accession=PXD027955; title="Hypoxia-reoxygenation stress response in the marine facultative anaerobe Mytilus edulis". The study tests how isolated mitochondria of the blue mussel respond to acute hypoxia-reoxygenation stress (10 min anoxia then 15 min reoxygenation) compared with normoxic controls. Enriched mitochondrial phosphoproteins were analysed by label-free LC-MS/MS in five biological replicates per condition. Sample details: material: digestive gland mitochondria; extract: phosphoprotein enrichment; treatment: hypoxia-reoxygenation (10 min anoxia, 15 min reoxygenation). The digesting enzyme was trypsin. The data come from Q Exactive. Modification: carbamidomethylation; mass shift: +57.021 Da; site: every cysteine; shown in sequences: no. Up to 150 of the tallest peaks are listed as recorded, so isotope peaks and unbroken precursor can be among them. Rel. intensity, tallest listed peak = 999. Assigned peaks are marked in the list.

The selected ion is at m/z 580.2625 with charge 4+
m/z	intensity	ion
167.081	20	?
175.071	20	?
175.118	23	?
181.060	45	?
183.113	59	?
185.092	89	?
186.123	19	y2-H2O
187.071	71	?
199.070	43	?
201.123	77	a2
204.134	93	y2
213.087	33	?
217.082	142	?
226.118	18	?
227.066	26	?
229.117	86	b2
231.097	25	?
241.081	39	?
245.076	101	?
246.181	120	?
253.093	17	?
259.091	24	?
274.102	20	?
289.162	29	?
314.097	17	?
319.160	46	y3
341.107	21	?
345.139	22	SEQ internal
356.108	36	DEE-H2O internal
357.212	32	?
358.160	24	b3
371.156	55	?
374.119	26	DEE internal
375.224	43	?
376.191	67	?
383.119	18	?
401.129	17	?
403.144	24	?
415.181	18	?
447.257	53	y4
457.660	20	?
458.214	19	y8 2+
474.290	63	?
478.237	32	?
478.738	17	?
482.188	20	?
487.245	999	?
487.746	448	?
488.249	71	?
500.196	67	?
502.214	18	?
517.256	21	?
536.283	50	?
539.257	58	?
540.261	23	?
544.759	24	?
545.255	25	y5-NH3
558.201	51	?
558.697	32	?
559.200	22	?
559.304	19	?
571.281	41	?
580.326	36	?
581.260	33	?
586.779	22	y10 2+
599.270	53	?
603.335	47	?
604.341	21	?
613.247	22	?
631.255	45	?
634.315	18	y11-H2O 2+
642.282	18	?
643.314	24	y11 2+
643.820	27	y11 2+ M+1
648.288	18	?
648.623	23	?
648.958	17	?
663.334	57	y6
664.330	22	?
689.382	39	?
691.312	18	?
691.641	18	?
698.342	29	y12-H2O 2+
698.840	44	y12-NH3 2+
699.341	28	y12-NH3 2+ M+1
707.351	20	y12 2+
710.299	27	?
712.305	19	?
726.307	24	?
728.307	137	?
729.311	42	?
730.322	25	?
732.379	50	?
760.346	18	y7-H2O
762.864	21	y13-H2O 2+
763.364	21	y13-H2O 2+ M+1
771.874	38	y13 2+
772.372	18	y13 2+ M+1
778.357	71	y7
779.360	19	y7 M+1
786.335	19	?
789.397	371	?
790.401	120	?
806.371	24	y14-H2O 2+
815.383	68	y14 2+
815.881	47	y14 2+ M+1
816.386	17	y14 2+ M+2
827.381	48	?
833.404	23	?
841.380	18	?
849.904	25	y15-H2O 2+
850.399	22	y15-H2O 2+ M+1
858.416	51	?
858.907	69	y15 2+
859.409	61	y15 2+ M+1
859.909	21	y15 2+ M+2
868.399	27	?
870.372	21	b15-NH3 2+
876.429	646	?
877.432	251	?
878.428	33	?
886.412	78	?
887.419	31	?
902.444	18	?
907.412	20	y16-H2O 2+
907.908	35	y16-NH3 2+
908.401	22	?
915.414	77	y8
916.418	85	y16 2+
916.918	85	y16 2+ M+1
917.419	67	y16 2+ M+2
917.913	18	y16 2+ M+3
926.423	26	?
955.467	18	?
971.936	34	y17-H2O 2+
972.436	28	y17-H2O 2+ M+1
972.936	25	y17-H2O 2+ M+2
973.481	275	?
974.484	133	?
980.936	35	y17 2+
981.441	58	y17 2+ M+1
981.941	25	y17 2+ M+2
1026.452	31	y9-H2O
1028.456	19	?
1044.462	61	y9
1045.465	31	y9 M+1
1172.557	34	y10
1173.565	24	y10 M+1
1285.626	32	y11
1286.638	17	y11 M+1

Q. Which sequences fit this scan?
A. LDEEDSSEQLKEHDTDKDGK
Posterior probability: 0.99
Probable second peptide in the scan: ADPSGEEVEVK, 2+, precursor 580.28. Ions: b2 187.071, y2 246.181, b4 371.156, y3 375.224, y4 474.290, y5 603.335, y6 732.379, y7 789.397, y8 876.429, y9 973.481